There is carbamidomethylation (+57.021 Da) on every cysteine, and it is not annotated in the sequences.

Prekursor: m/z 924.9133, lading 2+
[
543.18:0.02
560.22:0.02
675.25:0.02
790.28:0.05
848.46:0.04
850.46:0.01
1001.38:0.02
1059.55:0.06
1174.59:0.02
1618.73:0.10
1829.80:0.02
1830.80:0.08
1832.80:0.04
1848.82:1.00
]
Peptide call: TESAGNDDPNPSQTFLR
Certainty: 90%
Lower-ranked matches: n/a
Mass error: -8.9 ppm; Explained intensity: 89%; Bonds covered: 5 of 16; Protein's organism: Periconia digitata
Fragment annotation:
ion	m/z
b6	560.22
b7	675.25
b8	790.28
y7	848.46
b10	1001.38
y9	1059.55
y10	1174.59
y15	1618.73
precursor	1848.82

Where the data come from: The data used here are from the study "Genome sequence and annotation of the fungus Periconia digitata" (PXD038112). The material is from Periconia digitata. Mycelium ground in liquid nitrogen, sequential Tris/NaCl/urea/guanidine extraction, reduction, alkylation, trypsin digestion, C18 cleanup; nanoUHPLC timsTOF Pro PASEF DDA, Aurora C18 column, 57 min gradient. Sample details: strain: Y3 (CNCM I-4278); material: mycelium. Digestion enzyme: trypsin. The mass spectrometer was timsTOF Pro.